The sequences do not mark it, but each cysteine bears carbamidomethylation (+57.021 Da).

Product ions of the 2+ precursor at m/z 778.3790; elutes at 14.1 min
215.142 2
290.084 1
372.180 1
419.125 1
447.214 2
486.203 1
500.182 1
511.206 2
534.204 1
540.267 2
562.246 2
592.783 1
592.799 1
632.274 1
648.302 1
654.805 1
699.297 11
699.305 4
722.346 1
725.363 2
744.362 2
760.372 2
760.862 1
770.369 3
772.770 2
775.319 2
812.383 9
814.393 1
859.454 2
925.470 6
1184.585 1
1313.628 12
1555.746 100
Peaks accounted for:
y4 447.214
y5 +D 562.246
y6 +H 699.305
y7 +I 812.383
y8 +I 925.470
y10 +CV 1184.585
y10++ 592.783
y11 +E 1313.628
b3 +LEE 372.180
b6 +CVI 744.362
y11-H2O++ 648.302
a2 215.142
parent 1555.746
internal EEC 419.125
Assignment: LEECVIIHDNEGK - near certain, 99%
Mods: only the fixed ones
Formula: C65H106N18O24S
Error: +5.5 ppm
Explained intensity: 79%
Cleavages seen: 7 of 12
Organism: Plasmodium berghei
Neutral mass: 1554.743 Da
Order not fixed by the main ion series: L1-E2, C4-V5, N10-K13

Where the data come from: Enzymatic digestion was performed using trypsin. Source instrument: timsTOF Pro.